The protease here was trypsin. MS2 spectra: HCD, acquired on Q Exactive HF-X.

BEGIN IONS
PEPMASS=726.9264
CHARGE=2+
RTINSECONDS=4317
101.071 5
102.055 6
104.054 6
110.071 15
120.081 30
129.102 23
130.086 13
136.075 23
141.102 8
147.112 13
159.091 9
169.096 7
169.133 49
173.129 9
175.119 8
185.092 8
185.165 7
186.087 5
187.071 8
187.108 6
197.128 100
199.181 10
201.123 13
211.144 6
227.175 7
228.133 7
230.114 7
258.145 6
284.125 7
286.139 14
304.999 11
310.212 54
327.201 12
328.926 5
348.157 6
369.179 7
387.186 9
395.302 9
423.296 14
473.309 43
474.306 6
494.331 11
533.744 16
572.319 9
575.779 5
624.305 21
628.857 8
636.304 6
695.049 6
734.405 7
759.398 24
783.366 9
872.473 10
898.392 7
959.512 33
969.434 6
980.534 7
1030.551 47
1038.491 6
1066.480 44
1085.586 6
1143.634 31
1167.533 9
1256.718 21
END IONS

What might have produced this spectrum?
PVILASLGNDPTKK
Confidence in the match: almost certain
Not ruled out: none

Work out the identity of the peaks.
197.13 b2, 310.21 b3, 169.13 a2, 1030.55 y10, 473.31 y4, 959.51 y9, 1143.63 y11, 759.40 y7, 129.10 y1-H2O, 1256.72 y12, 423.30 b4, 147.11 y1, 130.09 y1-NH3, 201.12 internal SL, 327.20 internal PTK, 494.33 b5, 872.47 y8, 199.18 internal IL-CO, 173.13 internal SL-CO, 572.32 y11++, 395.30 a4, 628.86 y12++, 227.18 internal IL, 980.53 b10, 258.15 internal SLG

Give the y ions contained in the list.
y1, y4, y7, y8, y9, y10, y11 and y12.

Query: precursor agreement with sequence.
The calculated m/z comes out at 726.9247, for an error of +2.4 ppm.

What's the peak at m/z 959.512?
That peak, m/z 959.512, is y9: the last 9 residues (SLGNDPTKK), charge 1+.